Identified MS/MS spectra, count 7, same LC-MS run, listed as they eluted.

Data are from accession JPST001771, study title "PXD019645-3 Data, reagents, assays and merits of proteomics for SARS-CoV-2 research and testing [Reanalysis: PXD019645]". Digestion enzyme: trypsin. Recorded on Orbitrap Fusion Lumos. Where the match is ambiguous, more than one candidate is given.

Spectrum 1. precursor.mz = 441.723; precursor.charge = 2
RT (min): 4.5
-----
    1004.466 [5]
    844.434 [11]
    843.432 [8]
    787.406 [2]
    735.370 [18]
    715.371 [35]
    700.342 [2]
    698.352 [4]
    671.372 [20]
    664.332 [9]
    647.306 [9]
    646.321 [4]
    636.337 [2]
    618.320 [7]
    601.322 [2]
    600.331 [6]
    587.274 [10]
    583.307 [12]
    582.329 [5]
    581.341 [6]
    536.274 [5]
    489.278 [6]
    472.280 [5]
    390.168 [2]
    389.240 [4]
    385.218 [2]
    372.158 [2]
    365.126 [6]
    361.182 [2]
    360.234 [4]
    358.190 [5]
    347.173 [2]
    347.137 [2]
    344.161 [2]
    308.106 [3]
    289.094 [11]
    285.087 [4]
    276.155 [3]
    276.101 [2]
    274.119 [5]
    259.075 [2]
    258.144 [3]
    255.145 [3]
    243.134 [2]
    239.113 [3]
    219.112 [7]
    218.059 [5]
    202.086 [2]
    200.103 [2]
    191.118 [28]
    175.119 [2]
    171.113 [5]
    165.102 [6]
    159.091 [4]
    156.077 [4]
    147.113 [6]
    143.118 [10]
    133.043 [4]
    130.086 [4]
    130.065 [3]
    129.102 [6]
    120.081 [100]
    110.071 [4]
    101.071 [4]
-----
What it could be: {"FAQM(+15.99)LEK": "99%"}
Matched peaks: 147.113 y1 +K, 276.155 y2 +E, 389.240 y3 +L, 536.274 y4 +M(+15.99), 664.332 y5 +Q, 735.370 y6 +A, 219.112 b2 +FA, 347.173 b3 +Q, 129.102 y1-18, 130.086 y1-17, 258.144 y2-18, 600.331 y5-64, 646.321 y5-18, 647.306 y5-17, 671.372 y6-64, 191.118 a2, 200.103 int. AQ, 243.134 int. LE, 276.101 int. QM(+15.99), 347.137 int. AQM(+15.99), 372.158 int. M(+15.99)LE-18, 390.168 int. M(+15.99)LE, 101.071 Q immonium, 120.081 F immonium

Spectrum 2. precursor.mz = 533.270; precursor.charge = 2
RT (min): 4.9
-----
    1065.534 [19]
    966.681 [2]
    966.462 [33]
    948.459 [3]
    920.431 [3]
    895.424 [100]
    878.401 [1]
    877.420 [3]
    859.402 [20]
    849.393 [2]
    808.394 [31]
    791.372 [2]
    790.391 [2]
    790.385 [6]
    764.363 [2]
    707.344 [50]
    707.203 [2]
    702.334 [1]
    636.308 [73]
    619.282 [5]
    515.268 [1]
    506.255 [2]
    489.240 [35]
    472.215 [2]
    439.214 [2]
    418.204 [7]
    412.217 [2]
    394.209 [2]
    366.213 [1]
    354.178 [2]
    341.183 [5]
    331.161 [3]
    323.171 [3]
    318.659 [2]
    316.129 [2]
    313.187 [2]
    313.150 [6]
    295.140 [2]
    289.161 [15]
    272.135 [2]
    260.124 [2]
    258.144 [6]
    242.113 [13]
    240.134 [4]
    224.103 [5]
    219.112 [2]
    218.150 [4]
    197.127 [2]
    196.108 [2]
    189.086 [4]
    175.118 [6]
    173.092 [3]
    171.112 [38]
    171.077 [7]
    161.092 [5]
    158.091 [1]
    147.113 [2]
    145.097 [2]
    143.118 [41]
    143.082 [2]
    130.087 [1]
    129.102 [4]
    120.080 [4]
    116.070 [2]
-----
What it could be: {"VASTAFAENR": "99%"}
Matched peaks: 175.118 y1 +R, 289.161 y2 +N, 418.204 y3 +E, 489.240 y4 +A, 636.308 y5 +F, 318.659 y5^2, 707.344 y6 +A, 354.178 y6^2, 808.394 y7 +T, 895.424 y8 +S, 966.462 y9 +A, 171.112 b2 +VA, 258.144 b3 +S, 158.091 y1-17, 272.135 y2-17, 472.215 y4-17, 619.282 y5-17, 790.385 y7-18, 791.372 y7-17, 877.420 y8-18, 878.401 y8-17, 439.214 y8-18^2, 948.459 y9-18, 240.134 b3-18, 341.183 b4-18, 412.217 b5-18, 143.118 a2, 1065.534 parent, 145.097 int. TA-28, 161.092 int. ST-28, 171.077 int. ST-18, 173.092 int. TA, 189.086 int. ST, 219.112 int. AF, 242.113 int. AST-18, 260.124 int. AST, 331.161 int. ASTA, 120.080 F immonium

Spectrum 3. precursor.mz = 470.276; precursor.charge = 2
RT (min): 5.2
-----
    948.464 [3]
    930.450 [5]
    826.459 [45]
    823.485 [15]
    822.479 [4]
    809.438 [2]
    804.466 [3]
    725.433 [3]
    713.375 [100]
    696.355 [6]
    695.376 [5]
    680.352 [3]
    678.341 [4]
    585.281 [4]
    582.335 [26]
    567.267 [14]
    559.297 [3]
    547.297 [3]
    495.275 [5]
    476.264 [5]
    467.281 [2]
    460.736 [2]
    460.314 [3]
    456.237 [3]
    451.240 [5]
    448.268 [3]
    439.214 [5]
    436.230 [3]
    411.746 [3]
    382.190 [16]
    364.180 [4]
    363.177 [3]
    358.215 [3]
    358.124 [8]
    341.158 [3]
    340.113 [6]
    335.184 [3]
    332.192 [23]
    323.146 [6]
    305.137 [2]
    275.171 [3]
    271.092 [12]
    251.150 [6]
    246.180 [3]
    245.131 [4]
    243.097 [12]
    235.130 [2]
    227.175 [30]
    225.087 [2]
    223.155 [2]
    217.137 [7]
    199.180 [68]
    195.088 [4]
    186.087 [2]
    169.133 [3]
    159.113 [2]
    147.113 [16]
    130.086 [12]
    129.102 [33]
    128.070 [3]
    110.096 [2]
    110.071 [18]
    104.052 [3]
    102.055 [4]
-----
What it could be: {"LLMLHGQK": "99%"}
Matched peaks: 147.113 y1 +K, 275.171 y2 +Q, 332.192 y3 +G, 235.130 y4^2 +H, 582.335 y5 +L, 713.375 y6 +M, 826.459 y7 +L, 227.175 b2 +LL, 358.215 b3 +M, 129.102 y1-18, 130.086 y1-17, 451.240 y4-18, 696.355 y6-17, 809.438 y7-17, 199.180 a2, 186.087 int. GQ, 195.088 int. HG, 217.137 int. LM-28, 223.155 int. LH-28, 245.131 int. LM, 251.150 int. LH, 323.146 int. HGQ, 382.190 int. MLH, 436.230 int. LHGQ, 439.214 int. MLHG, 495.275 int. LMLH, 104.052 M immonium, 110.071 H immonium

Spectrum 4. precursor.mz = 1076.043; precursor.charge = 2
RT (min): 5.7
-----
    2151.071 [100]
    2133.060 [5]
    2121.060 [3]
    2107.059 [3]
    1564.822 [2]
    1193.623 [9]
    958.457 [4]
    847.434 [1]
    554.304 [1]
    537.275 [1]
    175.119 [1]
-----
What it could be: {"SLQEEQSRPPTAVSSPGGPAR": "90%"}
Matched peaks: 175.119 y1 +R, 554.304 y6, 1193.623 y13, 1564.822 y16 +QSR, 847.434 y17^2 +E, 958.457 b8, 537.275 y6-17, 2151.071 parent

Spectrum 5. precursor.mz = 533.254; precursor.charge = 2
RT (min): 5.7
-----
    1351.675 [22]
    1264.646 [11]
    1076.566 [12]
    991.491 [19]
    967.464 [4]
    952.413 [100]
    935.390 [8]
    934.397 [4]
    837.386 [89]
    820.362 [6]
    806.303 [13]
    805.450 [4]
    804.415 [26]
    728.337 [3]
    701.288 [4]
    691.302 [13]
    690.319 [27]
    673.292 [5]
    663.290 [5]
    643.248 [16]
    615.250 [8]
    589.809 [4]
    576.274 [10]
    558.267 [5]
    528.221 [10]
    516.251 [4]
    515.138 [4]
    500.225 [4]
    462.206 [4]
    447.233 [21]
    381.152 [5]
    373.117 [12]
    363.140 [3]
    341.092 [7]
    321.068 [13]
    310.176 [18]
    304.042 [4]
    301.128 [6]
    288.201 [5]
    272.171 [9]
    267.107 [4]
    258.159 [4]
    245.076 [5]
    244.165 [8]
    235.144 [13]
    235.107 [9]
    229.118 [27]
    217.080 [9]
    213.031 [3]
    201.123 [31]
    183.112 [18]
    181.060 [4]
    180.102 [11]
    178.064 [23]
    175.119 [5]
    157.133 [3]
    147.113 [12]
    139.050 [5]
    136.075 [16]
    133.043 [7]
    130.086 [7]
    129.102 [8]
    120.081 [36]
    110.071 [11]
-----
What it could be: {"LDFNEHYK": "99%"}
Matched peaks: 147.113 y1 +K, 310.176 y2 +Y, 447.233 y3 +H, 576.274 y4 +E, 690.319 y5 +N, 837.386 y6 +F, 952.413 y7 +D, 229.118 b2 +LD, 129.102 y1-18, 130.086 y1-17, 558.267 y4-18, 673.292 y5-17, 820.362 y6-17, 934.397 y7-18, 935.390 y7-17, 201.123 a2, 267.107 int. EH, 301.128 int. HY, 363.140 int. NEH-18, 381.152 int. NEH, 528.221 int. FNEH, 110.071 H immonium, 120.081 F immonium, 136.075 Y immonium

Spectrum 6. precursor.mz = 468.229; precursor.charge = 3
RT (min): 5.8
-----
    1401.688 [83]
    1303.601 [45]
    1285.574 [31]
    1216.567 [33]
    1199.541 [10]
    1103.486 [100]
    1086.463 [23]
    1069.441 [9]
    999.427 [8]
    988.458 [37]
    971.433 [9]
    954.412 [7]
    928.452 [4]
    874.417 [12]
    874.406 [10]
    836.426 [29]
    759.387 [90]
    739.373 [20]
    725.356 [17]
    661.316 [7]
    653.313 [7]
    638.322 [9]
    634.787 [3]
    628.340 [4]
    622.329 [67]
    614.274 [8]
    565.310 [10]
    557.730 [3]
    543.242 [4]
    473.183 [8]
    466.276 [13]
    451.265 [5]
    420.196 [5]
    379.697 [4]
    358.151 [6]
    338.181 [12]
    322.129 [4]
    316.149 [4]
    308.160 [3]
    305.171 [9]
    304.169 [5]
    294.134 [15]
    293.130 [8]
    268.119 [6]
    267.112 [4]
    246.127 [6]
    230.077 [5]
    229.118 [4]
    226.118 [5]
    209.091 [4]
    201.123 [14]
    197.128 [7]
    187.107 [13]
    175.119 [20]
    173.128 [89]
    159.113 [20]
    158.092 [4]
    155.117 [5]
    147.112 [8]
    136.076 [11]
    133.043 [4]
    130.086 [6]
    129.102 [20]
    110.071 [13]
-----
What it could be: {"VSIDNDHGNLYR": "99%"}
Matched peaks: 175.119 y1 +R, 338.181 y2 +Y, 451.265 y3 +L, 565.310 y4 +N, 622.329 y5 +G, 759.387 y6 +H, 874.417 y7 +D, 988.458 y8 +N, 1103.486 y9 +D, 1216.567 y10 +I, 1303.601 y11 +S, 187.107 b2 +VS, 158.092 y1-17, 971.433 y8-17, 1086.463 y9-17, 543.242 y9-18^2, 1199.541 y10-17, 159.113 a2, 173.128 int. SI-28, 201.123 int. SI, 229.118 int. ID, 230.077 int. DN, 316.149 int. SID, 110.071 H immonium, 136.076 Y immonium

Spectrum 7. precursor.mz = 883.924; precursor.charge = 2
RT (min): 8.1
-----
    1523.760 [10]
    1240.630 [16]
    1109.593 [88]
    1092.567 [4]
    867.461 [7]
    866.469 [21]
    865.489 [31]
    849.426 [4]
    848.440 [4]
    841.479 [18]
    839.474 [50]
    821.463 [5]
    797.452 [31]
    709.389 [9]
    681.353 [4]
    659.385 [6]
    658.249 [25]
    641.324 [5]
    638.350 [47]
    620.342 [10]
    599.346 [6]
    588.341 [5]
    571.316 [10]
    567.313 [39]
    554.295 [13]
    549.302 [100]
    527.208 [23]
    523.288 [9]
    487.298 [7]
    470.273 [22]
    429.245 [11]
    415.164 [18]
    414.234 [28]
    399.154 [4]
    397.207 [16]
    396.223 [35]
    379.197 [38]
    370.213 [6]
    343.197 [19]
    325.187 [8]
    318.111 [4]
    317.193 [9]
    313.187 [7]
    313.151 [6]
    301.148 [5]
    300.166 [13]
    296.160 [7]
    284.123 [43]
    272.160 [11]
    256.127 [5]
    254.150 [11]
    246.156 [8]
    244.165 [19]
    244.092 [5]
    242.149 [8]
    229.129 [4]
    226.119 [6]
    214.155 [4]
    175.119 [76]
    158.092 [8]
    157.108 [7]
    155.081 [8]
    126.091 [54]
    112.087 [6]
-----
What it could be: {"AGDPGEMPQSPTGLGQPK": "90%"}
Matched peaks: 244.165 y2 +PK, 429.245 y4 +GQ, 599.346 y6 +GL, 797.452 y8 +PT, 1109.593 y11 +PQS, 1240.630 y12 +M, 1523.760 y15 +PGE, 244.092 b3 +AGD, 527.208 b6 +PGE, 658.249 b7 +M, 866.469 y9-18, 867.461 y9-17, 1092.567 y11-17, 254.150 int. TGL-18, 256.127 int. PTG, 272.160 int. TGL, 284.123 int. PGE, 313.151 int. PQS, 318.111 int. GEM, 396.223 int. LGQP, 399.154 int. DPGE, 415.164 int. PGEM, 554.295 int. PTGLGQ